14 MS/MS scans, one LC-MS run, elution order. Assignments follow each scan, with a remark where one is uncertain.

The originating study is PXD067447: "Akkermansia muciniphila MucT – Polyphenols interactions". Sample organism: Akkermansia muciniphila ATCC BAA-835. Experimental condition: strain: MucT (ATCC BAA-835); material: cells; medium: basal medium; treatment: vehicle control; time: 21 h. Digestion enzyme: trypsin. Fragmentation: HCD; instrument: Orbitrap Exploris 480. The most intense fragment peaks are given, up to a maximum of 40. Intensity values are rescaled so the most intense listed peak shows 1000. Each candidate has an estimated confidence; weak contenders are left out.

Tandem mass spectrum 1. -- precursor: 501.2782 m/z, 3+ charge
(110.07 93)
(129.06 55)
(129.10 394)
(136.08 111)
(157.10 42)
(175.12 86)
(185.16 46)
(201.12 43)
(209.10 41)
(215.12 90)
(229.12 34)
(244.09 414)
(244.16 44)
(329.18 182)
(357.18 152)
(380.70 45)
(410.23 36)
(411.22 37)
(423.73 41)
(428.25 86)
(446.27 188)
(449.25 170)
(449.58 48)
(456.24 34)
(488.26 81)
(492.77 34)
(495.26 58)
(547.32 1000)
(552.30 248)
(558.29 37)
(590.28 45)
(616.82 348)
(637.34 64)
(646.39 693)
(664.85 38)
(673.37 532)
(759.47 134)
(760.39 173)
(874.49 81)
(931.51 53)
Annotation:
175.12  y_1 +R
488.26  y_7(2+)
552.30  y_8(2+) +K
616.82  y_9(2+) +E
673.37  y_10(2+) +L
449.25  y_10(3+)
157.10  b_2 +GV
664.85  y_10-NH3(2+)
129.10  a_2
ID: GVLEKEC[Propionamide]DRLIR (confidence 70%) / none of these (confidence 30%)

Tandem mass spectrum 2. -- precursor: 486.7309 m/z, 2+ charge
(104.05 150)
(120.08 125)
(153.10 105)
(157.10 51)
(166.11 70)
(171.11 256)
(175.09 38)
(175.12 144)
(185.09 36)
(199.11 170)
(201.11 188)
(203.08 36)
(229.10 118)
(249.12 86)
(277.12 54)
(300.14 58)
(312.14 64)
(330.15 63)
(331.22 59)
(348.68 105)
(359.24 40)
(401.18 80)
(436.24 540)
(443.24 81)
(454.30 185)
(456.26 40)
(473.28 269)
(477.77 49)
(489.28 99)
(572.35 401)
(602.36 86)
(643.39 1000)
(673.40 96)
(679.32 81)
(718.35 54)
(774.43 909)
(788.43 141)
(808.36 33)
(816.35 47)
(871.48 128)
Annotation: -
ID: not identified

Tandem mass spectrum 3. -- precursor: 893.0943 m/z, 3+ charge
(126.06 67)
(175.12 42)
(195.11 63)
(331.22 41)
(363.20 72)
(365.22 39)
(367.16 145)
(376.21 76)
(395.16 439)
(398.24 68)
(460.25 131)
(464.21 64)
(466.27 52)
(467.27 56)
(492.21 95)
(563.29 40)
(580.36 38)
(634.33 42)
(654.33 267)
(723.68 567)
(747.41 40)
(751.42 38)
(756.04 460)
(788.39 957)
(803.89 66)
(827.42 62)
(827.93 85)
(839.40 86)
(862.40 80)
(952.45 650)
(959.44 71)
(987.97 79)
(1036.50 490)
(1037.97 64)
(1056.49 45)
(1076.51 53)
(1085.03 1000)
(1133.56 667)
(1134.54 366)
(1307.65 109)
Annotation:
175.12  y_1 +R
331.22  y_2 +R
460.25  y_3 +E
751.42  y_6 +PPP
376.21  y_6(2+)
1307.65  y_11
654.33  y_11(2+)
803.89  y_14(2+) +PSD
839.40  y_15(2+) +A
952.45  y_17(2+) +PE
987.97  y_18(2+) +A
1036.50  y_19(2+) +P
1085.03  y_20(2+) +P
1133.56  y_21(2+) +P
788.39  y_22(3+) +P
1076.51  y_20-NH3(2+)
395.16  b_4-NH3
492.21  b_5-NH3
195.11  internal PP
363.20  internal APPP
ID: QDAPPPPAPEAPSDAPEMQPPPERR (confidence 99%)
Monoisotopic mass: 2676.2602 Da; Precursor mass error: +0.3 ppm; Bonds covered: 13 of 24; From protein: EF-hand domain-containing protein (CXU09_02070, A0AAP8NN87); Taxon: Akkermansia muciniphila; Residues the ladder does not order: Q1-A3, P9-E10, P12-D14, A15-Q19

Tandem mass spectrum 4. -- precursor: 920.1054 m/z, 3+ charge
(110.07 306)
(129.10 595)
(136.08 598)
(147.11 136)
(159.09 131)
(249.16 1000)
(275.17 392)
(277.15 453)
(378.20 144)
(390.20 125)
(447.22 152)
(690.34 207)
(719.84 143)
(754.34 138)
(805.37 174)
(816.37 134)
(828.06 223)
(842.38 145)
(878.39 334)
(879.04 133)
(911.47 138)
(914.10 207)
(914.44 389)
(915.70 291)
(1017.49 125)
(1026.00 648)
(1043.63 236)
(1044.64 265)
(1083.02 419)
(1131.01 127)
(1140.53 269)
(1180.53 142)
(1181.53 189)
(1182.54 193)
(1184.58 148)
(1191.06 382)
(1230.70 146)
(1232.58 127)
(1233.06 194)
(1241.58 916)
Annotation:
147.11  y_1 +K
275.17  y_3 +GA
390.20  y_4 +N[Deamidated]
447.22  y_5 +G
690.34  y_8 +ATA
1026.00  y_19(2+)
1083.02  y_20(2+) +N
1140.53  y_21(2+) +D
1191.06  y_22(2+) +T
1241.58  y_23(2+) +T
828.06  y_23(3+)
277.15  b_2 +LY
378.20  b_3 +T
805.37  b_7
129.10  y_1-H2O
1017.49  y_19-NH3(2+)
1182.54  y_22-NH3(2+)
1232.58  y_23-H2O(2+)
1233.06  y_23-NH3(2+)
249.16  a_2
914.10  precursor-H2O(3+)
914.44  precursor-NH3(3+)
136.08  imm. Y
ID: LYTTDNPNVLRMEYKDDATAGN[Deamidated]GAK (confidence 90%)
Monoisotopic mass: 2757.2916 Da; Precursor mass error: +1.0 ppm; Bonds covered: 11 of 24; From protein: Phosphoribosylaminoimidazole-succinocarboxamide synthase (purC, B2UP00); Taxon: Akkermansia muciniphila; Residues the ladder does not order: L1-Y2, N8-D17, A18-A20, G23-A24

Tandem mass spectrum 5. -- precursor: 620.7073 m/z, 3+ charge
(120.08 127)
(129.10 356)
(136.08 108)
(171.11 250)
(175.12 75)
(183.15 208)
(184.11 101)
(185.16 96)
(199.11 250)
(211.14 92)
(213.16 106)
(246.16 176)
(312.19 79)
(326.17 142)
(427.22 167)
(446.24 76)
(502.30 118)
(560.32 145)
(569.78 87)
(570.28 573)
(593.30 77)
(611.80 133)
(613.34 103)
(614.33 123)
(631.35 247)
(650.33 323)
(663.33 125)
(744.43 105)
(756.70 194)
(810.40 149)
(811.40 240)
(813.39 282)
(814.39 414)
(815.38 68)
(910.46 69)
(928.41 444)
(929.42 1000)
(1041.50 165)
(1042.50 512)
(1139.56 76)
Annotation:
175.12  y_1 +R
560.32  y_5
631.35  y_6 +A
744.43  y_7 +I
213.16  b_2 +VL
502.30  b_11(2+)
613.34  y_6-H2O
614.33  y_6-NH3
185.16  a_2
ID: VLLKPASPGT[Dehydrated]GLIAGNTIR (confidence 20%) / VLLKPAS[Dehydrated]PGTGLIAGNTIR (confidence 15%) / none of these (confidence 65%)
The doubt is over which residue is modified.

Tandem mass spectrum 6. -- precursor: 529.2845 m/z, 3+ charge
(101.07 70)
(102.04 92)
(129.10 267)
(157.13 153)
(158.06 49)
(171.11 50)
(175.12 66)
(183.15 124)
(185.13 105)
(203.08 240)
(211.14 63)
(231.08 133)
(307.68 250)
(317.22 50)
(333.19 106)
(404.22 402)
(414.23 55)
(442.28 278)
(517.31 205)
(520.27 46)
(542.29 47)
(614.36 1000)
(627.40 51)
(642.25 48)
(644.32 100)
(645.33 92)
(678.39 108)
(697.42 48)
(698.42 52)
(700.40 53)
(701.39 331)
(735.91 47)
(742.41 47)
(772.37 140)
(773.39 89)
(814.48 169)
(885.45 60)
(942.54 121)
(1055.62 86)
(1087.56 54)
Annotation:
175.12  y_1 +R
333.19  y_3 +GT
404.22  y_4 +A
517.31  y_5 +I
614.36  y_6 +P
307.68  y_6(2+)
701.39  y_7 +S
814.48  y_8 +L
942.54  y_9 +Q
1055.62  y_10 +L
678.39  y_13(2+) +DGK
231.08  b_2 +[Delta:H(2)C(2)]-CT
772.37  b_7
885.45  b_8 +L
102.04  a_1
203.08  a_2
157.13  internal IA-CO
183.15  internal PI-CO
185.13  internal IA
211.14  internal PI
414.23  internal DGKL
101.07  imm. Q
ID: [Delta:H(2)C(2)]-CTDGKLQLSPIAGTR (confidence 85%) / none of these (confidence 15%)
Monoisotopic mass: 1584.8294 Da; Precursor mass error: +1.4 ppm; Bonds covered: 10 of 14; From protein: Anthranilate synthase (Amuc_1531, B2ULG5); Taxon: Akkermansia muciniphila; Residues the ladder does not order: C1-T2, D3-K5, G13-T14

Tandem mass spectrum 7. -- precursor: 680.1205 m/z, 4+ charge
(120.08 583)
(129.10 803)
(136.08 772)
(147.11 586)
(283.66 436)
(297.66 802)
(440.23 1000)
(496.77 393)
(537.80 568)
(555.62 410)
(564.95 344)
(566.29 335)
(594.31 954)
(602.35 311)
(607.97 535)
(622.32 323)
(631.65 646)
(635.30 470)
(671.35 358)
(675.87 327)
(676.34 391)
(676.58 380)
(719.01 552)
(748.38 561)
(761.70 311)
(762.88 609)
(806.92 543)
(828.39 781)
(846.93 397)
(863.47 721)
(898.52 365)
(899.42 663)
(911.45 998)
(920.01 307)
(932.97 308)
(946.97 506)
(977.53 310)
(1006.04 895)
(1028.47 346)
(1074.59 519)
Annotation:
147.11  y_1 +K
602.35  y_6
806.92  y_14(2+)
863.47  y_15(2+) +I
920.01  y_16(2+) +I
977.53  y_17(2+) +D
1006.04  y_18(2+) +G
594.31  b_5
297.66  b_5(2+)
440.23  b_8(2+) +IGD
496.77  b_9(2+) +I
129.10  y_1-H2O
675.87  precursor-NH3(4+)
ID: TRQAHIGDIITC[Propionamide]HIRESIPTASVK (confidence 35%) / none of these (confidence 65%)

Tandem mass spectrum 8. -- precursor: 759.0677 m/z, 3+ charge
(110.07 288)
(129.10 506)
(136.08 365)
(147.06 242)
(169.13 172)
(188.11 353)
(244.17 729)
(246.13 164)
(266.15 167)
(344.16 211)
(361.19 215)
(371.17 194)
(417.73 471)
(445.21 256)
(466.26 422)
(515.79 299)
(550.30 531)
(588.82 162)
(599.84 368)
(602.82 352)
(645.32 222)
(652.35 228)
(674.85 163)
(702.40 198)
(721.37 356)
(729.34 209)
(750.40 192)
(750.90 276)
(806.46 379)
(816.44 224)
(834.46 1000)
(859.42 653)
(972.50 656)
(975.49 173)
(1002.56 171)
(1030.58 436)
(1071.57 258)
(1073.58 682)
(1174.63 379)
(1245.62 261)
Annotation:
244.17  y_2 +PK
645.32  y_6
859.42  y_8 +VD
972.50  y_9 +L
1071.57  y_10 +V
1245.62  y_11 +C[Propionamide]
1073.58  y_19(2+)
721.37  b_6
361.19  b_6(2+)
834.46  b_7 +I
417.73  b_7(2+)
466.26  b_8(2+) +P
1030.58  b_9 +V
515.79  b_9(2+)
602.82  b_10(2+) +C[Propionamide]
652.35  b_11(2+) +V
129.10  y_1-H2O
816.44  b_7-H2O
806.46  a_7
371.17  internal PVC[Propionamide]
110.07  imm. H
ID: EAHRLNIPVC[Propionamide]VLVDTNADPK (confidence 90%)
Monoisotopic mass: 2274.1791 Da; Precursor mass error: +1.0 ppm; Bonds covered: 10 of 19; From protein: Small ribosomal subunit protein uS2 (rpsB, B2UPX6); Taxon: Akkermansia muciniphila; Residues the ladder does not order: A2-N6, V13-D14, T15-D18, P19-K20

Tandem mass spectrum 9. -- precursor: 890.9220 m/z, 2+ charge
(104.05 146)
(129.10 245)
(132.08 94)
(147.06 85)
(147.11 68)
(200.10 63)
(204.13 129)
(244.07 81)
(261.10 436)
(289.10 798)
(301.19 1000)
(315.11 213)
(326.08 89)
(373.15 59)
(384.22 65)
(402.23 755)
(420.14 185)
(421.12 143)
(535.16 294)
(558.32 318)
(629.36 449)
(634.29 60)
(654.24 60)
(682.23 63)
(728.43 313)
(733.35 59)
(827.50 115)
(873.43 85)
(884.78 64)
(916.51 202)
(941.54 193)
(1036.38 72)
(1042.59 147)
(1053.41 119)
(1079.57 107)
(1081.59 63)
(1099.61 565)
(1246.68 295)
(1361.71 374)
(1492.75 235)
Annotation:
147.11  y_1 +K
204.13  y_2 +G
301.19  y_3 +P
402.23  y_4 +T
558.32  y_6 +GV
629.36  y_7 +A
728.43  y_8 +V
827.50  y_9 +V
941.54  y_10 +N
1042.59  y_11 +T
1099.61  y_12 +G
1246.68  y_13 +F
1361.71  y_14 +D
1492.75  y_15 +M
289.10  b_2 +NC[Propionamide]
420.14  b_3 +M
535.16  b_4 +D
682.23  b_5 +F
1053.41  b_9
129.10  y_1-H2O
384.22  y_4-H2O
1081.59  y_12-H2O
1036.38  b_9-NH3
261.10  a_2
654.24  a_5
421.12  internal C[Propionamide]MD
104.05  imm. M
ID: NC[Propionamide]MDFGTNVVAGVTPGK (confidence 75%) / none of these (confidence 25%)

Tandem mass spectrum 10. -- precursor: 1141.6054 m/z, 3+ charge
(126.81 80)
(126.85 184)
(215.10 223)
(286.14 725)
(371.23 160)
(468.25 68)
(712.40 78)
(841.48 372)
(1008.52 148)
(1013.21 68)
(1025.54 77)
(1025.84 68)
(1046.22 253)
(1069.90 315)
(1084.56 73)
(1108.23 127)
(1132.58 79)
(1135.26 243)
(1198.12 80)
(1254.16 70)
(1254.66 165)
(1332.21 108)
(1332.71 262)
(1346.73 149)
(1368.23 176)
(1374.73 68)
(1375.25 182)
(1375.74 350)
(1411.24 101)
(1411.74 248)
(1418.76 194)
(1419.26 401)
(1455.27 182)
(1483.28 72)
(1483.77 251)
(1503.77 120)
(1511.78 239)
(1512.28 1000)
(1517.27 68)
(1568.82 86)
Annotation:
1198.12  y_21(2+)
1254.66  y_22(2+) +I
1332.71  y_24(2+) +GV
1368.23  y_25(2+) +A
1411.74  y_26(2+) +S
1455.27  y_27(2+) +S
1483.77  y_28(2+) +G
1512.28  y_29(2+) +G
1568.82  y_30(2+) +I
1046.22  y_30(3+)
1069.90  y_31(3+) +A
1108.23  y_32(3+) +D
215.10  b_2 +VD
286.14  b_3 +A
1517.27  b_30(2+)
371.23  y_3-H2O
1503.77  y_29-NH3(2+)
1135.26  precursor-H2O(3+)
ID: VDAIGGSSAGVIIN[Deamidated]SEVRTSSLFRGVSQEDIEK via the M+1 peak (confidence 75%) / VDAIGGSSAGVIINSEVRTSSLFRGVSQ[Deamidated]EDIEK via the M+1 peak (confidence 5%) / VDAIGGSSAGVIINSEVRTSSLFRGVSQEDIEK via the M+2 peak (confidence 5%)
A deamidated peptide is hard to tell from a heavier isotope of the unmodified one.
From protein: ROK family protein (Amuc_0590, B2UPF0); Taxon: Akkermansia muciniphila

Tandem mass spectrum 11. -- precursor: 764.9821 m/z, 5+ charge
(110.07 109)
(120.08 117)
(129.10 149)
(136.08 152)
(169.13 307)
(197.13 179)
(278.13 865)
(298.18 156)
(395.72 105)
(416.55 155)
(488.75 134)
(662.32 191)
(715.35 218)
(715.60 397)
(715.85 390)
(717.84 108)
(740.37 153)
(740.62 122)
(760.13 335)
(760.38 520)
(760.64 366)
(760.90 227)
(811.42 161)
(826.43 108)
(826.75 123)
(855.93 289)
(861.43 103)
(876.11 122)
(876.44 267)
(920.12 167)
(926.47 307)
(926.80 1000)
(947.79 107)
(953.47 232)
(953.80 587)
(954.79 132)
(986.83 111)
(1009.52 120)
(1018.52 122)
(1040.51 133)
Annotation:
1009.52  y_9
662.32  y_12(2+) +PCN
811.42  y_15(2+) +GIQ
740.37  b_6
953.47  b_8 +GR
855.93  b_15(2+)
1018.52  b_18(2+) +PLD
129.10  y_1-H2O
717.84  y_13-NH3(2+)
110.07  imm. H
136.08  imm. Y
ID: MMIIHNGRLTPMSLDPLDYGIQPCNPEELAVHSK via the M+1 peak (confidence 60%) / none of these (confidence 40%)

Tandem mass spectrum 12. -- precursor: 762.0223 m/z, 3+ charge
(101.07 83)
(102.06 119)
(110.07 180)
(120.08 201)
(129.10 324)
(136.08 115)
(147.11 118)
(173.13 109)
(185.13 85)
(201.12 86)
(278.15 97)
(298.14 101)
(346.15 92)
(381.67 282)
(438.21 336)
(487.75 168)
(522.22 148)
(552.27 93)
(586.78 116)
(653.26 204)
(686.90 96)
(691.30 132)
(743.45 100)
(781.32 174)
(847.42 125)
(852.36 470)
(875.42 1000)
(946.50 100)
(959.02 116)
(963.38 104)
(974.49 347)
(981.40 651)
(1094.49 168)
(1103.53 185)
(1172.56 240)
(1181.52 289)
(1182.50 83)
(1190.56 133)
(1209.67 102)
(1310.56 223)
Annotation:
147.11  y_1 +K
278.15  y_2 +M
522.22  y_4 +DE
653.26  y_5 +M
781.32  y_6 +Q
852.36  y_7 +A
981.40  y_8 +E
1094.49  y_9 +I
1181.52  y_10 +S
1310.56  y_11 +E
691.30  b_5
346.15  b_5(2+)
381.67  b_6(2+) +A
875.42  b_7 +L
438.21  b_7(2+)
974.49  b_8 +V
487.75  b_8(2+)
1103.53  b_9 +E
552.27  b_9(2+)
1190.56  b_10 +S
129.10  y_1-H2O
963.38  y_8-H2O
1172.56  b_10-H2O
586.78  b_10-H2O(2+)
847.42  a_7
173.13  internal SI-CO
185.13  internal AL
201.12  internal SI
101.07  imm. Q
102.06  imm. E
ID: C[Propionamide]RTQMALVESIEAQMDEMK (confidence 65%) / none of these (confidence 35%)

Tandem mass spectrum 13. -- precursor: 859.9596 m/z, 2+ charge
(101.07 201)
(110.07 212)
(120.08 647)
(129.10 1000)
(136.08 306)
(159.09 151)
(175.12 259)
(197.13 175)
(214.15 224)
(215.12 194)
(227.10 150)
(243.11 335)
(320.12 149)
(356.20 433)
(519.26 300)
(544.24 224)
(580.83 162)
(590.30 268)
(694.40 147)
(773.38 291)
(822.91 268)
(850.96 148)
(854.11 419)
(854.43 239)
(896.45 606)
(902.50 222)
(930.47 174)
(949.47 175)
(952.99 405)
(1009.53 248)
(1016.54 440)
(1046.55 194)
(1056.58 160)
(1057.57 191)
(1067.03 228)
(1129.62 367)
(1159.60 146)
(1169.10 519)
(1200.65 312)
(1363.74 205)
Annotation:
902.50  y_9
1016.54  y_10 +N
1129.62  y_11 +L
1200.65  y_12 +A
1363.74  y_13 +Y
243.11  b_2 +[Delta:H(2)C(2)]-CL
356.20  b_3 +L
519.26  b_4 +Y
590.30  b_5 +A
129.10  y_1-H2O
215.12  a_2
850.96  precursor-H2O(2+)
136.08  imm. Y
ID: [Delta:H(2)C(2)]-CLLYALNGGVDELKGK (confidence 30%) / none of these (confidence 70%)

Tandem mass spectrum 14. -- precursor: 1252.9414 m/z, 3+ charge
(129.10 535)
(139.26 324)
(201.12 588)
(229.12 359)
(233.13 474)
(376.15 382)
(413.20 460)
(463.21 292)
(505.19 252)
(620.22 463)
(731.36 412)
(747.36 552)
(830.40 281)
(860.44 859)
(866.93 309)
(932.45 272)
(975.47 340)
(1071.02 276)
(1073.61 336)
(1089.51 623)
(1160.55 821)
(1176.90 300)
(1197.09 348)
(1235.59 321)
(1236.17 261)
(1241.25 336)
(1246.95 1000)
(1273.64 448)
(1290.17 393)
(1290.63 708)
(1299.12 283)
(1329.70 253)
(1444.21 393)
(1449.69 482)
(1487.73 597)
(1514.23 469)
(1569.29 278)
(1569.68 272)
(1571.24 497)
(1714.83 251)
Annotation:
463.21  y_3 +C[Propionamide]NR
747.36  y_6 +GNL
860.44  y_7 +L
975.47  y_8 +D
1089.51  y_9 +N
1160.55  y_10 +A
1273.64  y_11 +L
1197.09  y_20(2+)
1571.24  y_27(2+)
1176.90  y_31(3+)
229.12  b_2 +DI
731.36  b_7
866.93  b_16(2+)
932.45  b_17(2+) +M
1299.12  b_23(2+)
413.20  b_4-H2O
1714.83  b_16-H2O
1290.63  b_23-NH3(2+)
201.12  a_2
1246.95  precursor-H2O(3+)
ID: DITTGKDANFDADRLVMLYNTELANDLGNLC[Propionamide]NR (confidence 40%) / none of these (confidence 60%)